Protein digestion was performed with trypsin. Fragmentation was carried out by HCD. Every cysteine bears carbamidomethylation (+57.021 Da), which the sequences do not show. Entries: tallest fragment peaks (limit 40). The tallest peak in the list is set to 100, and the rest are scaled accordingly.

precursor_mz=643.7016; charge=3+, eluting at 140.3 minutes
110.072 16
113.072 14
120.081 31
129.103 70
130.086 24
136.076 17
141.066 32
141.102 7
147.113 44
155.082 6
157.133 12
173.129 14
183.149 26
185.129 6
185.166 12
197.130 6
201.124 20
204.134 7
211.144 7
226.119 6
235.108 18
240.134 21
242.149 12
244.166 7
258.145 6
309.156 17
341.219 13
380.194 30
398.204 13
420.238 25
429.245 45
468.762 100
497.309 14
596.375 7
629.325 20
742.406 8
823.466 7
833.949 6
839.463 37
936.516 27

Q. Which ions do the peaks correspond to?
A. 147.113 y(1), 204.134 y(2), 429.245 y(5), 629.325 y(7), 742.406 y(8), 839.463 y(9), 420.238 y(9) 2+, 936.516 y(10), 468.762 y(10) 2+, 141.066 b(1), 240.134 b(2), 398.204 b(4), 823.466 b(8), 129.103 y(1)-H2O, 130.086 y(1)-NH3, 258.145 y(3)-NH3, 309.156 b(3)-H2O, 380.194 b(4)-H2O, 113.072 a(1), 155.082 int PG, 157.133 int LA-CO, 173.129 int TV-CO, 183.149 int PL-CO, 185.129 int LA, 201.124 int TV, 211.144 int PL, 226.119 int PGA

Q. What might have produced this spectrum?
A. [Carbamyl]-PVSAVKPTVAPPLAEPGAGK (0.99)

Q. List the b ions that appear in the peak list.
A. b1, b2, b4 and b8.